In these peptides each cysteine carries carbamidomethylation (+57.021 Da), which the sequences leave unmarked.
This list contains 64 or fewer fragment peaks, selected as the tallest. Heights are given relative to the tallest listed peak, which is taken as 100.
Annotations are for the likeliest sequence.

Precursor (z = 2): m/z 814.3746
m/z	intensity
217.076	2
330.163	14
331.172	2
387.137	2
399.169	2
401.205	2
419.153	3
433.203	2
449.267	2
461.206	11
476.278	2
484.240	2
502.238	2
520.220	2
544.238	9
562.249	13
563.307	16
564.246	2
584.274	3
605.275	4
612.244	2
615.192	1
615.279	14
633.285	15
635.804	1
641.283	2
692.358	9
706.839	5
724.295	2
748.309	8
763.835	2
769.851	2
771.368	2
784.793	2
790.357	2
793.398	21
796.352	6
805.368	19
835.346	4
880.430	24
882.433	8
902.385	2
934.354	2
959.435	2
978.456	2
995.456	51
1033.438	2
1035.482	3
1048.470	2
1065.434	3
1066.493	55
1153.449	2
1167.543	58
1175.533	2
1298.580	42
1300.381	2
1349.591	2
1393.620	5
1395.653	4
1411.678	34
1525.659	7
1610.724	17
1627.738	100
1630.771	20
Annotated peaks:
476.278: y4
563.307: y5 +S
692.358: y6 +E
793.398: y7 +T
880.430: y8 +S
995.456: y9 +D
1066.493: y10 +A
1167.543: y11 +T
584.274: y11²⁺
1298.580: y12 +M
1411.678: y13 +L
330.163: b3 +SEL
461.206: b4 +M
562.249: b5 +T
633.285: b6 +A
748.309: b7 +D
835.346: b8 +S
1065.434: b10 +TE
1048.470: y10-H2O
641.283: y12-NH3²⁺
544.238: b5-H2O
615.279: b6-H2O
805.368: p-H2O²⁺
1627.738: p
419.153: int(MTAD)
Likeliest peptide: SELMTADSTESSLTR
Reliability: very strong, 99%
Molecular formula: C64H110N18O29S | Calculated monoisotopic mass: 1626.7407 Da | Precursor error: -3.7 ppm | Share of listed intensity explained: 80% | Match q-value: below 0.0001 | Protein: DUF1640-domain-containing protein (PDIGIT_LOCUS14639, A0A9W4UUL5) | Organism: Periconia digitata | Precursor neutral mass: 1626.735 Da | Order not fixed by the main ion series: S1-E2, S12-R15

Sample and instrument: Material from Periconia digitata was analysed. Conditions of this sample: strain: Y3 (CNCM I-4278); material: mycelium. Digestion of the proteins employed trypsin. Which instrument? timsTOF Pro.